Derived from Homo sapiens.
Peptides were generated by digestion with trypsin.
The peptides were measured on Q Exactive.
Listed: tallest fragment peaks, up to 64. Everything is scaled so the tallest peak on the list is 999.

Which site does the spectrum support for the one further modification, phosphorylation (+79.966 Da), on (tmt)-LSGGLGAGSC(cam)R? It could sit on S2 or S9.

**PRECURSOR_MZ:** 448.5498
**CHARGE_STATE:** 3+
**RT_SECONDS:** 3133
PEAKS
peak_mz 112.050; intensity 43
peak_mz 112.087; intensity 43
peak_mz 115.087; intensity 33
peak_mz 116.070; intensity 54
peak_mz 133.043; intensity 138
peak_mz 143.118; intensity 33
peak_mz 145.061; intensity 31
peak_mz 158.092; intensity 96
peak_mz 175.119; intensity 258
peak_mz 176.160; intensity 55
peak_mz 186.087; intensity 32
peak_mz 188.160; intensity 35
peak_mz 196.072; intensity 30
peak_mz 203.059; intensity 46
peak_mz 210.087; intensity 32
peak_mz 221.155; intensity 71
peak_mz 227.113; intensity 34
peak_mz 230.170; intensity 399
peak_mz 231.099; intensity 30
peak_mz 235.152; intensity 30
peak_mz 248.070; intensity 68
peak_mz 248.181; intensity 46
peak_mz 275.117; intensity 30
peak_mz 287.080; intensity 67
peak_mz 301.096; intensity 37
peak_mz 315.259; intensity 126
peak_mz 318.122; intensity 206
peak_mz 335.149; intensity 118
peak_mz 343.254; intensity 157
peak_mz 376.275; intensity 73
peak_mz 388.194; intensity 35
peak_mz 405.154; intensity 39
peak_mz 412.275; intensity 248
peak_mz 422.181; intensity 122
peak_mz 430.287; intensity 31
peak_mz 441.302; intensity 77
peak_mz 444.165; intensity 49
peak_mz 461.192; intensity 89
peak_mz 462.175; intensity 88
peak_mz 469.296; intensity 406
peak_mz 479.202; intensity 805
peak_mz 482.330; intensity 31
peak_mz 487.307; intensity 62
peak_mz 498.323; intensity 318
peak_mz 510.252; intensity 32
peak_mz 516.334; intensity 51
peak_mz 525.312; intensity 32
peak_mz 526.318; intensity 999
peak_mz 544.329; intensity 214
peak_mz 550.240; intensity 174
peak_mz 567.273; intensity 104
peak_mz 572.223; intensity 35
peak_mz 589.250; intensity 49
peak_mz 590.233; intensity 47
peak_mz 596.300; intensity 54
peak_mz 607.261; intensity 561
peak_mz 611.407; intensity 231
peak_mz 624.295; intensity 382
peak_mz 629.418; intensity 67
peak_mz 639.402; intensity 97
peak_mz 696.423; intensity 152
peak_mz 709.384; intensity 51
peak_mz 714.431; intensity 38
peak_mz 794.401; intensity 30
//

There is a fit between y4 at 479.202, y6 at 607.261 and b4 at 624.295 and S2, and none between y4 at 479.202, y6 at 607.261 and b4 at 624.295 and S9. Position of the modification: S2. Written out: (tmt)-LS(ph)GGLGAGSC(cam)R.

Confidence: 99%
Identified fragments: 112.087 (R-NH3 immonium) | 133.043 (C(cam) immonium) | 145.061 (int. GS) | 158.092 (y1-NH3) | 175.119 (y1) | 186.087 (int. GAG) | 230.170 (intact tag) | 231.099 (y4-H2O 2+) | 248.070 (int. SC(cam)) | 315.259 (a1) | 318.122 (y2-NH3) | 335.149 (y2) | 343.254 (b1) | 405.154 (y3-NH3) | 412.275 (b2-H3PO4) | 422.181 (y3) | 461.192 (y4-H2O) | 462.175 (y4-NH3) | 469.296 (b3-H3PO4) | 479.202 (y4) | 510.252 (b2) | 526.318 (b4-H3PO4) | 550.240 (y5) | 567.273 (b3) | 589.250 (y6-H2O) | 590.233 (y6-NH3) | 596.300 (a4) | 607.261 (y6) | 624.295 (b4) | 639.402 (b5-H3PO4) | 696.423 (b6-H3PO4) | 794.401 (b6)